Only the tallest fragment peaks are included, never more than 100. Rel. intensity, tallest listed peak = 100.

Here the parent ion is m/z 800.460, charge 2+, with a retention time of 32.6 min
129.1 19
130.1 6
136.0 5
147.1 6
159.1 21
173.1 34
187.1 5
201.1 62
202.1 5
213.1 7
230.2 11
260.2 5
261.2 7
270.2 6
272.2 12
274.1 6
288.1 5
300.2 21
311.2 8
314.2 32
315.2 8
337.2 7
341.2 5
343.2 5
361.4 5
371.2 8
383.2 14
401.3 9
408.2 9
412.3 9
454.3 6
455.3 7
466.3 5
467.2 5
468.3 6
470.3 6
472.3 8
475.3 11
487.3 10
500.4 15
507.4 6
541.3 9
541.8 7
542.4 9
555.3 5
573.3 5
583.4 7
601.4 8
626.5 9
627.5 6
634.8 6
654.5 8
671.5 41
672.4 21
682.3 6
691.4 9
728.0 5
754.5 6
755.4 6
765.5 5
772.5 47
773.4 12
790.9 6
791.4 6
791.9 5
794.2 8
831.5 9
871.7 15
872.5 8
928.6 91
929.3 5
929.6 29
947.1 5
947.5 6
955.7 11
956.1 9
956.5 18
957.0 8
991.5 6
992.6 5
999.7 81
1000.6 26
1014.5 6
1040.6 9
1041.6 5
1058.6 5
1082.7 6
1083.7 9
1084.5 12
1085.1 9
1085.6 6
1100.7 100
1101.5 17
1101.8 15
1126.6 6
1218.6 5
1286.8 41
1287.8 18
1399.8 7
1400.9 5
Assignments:
m/z 147.1: y1
m/z 260.2: y2
m/z 361.4: y3
m/z 475.3: y4
m/z 671.5: y6
m/z 772.5: y7
m/z 871.7: y8
m/z 928.6: y9
m/z 999.7: y10
m/z 1100.7: y11
m/z 1286.8: y12
m/z 1399.8: y13
m/z 201.1: b2
m/z 314.2: b3
m/z 500.4: b4
m/z 601.4: b5
m/z 672.4: b6
m/z 929.6: b9
m/z 129.1: y1-H2O
m/z 343.2: y3-H2O
m/z 754.5: y7-H2O
m/z 1082.7: y11-H2O
m/z 1083.7: y11-NH3
m/z 583.4: b5-H2O
m/z 173.1: a2
m/z 472.3: a4
m/z 573.3: a5
m/z 654.5: b6-H2O or y6-NH3
m/z 159.1: imm W
m/z 773.4: y7+i
m/z 872.5: y8+i
m/z 1000.6: y10+i
m/z 1101.5: y11+i
m/z 1287.8: y12+i
m/z 1400.9: y13+i
Putative peptide: TVIWTAGVTPVNTIK
How sure: secure, 99%
PTMs: none | Intensity explained: 63% | Bonds covered: 12 of 14 | Protein match: NADH:ubiquinone reductase (non-electrogenic) (Nmar_0008, A9A4Z9) | Protein's organism: Nitrosopumilus maritimus | Precursor neutral mass: 1598.905 Da

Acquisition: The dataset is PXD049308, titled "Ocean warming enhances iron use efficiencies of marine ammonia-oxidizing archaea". Organism: Nitrosopumilus maritimus SCM1. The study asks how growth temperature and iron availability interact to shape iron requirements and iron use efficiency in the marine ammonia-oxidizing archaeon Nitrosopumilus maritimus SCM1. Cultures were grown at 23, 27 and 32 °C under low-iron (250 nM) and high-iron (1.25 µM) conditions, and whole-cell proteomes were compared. Mid-exponential cells; proteins extracted by modified bead-beating method, trypsin digested; LC-MS/MS on Dionex nanoLC coupled to Thermo Orbitrap Fusion. Conditions of this sample: strain: SCM1; material: whole cells; medium: trace metal clean medium with 1 mM ammonia. Digestion enzyme: trypsin. Mass spectrometer used: Orbitrap Fusion. Fragment m/z values are accurate only to about 0.5.